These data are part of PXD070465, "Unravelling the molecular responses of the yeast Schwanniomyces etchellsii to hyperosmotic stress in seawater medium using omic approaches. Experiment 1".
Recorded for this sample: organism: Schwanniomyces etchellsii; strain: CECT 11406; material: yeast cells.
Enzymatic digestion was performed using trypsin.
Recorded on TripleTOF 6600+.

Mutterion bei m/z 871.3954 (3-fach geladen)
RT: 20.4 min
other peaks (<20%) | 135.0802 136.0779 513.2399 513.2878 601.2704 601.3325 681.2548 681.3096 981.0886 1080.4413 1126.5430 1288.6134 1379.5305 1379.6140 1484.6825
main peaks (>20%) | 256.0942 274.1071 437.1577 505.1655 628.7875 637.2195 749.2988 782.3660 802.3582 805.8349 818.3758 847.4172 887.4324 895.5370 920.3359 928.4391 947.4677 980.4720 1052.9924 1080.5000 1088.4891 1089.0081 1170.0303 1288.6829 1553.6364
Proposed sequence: DSAYSEWDEAGLPTKDAQGEEVSK
Conf.: 90%
Modified residues: none
Calculated monoisotopic mass: 2611.1562 Da
Intensity explained: 32%
Bond coverage: 6 of 23
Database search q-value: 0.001
Observed mass: 2611.164 Da
Labelled peaks: 256.0942 is b3-H2O+ | 274.1071 is b3+ | 980.4720 is y18++ | 1088.4891 is y20++ | 847.4172 is y8+ | 887.4324 is y17++ | 1170.0303 is y21++ | 1288.6134 is y12+ | 136.0779 is imm Y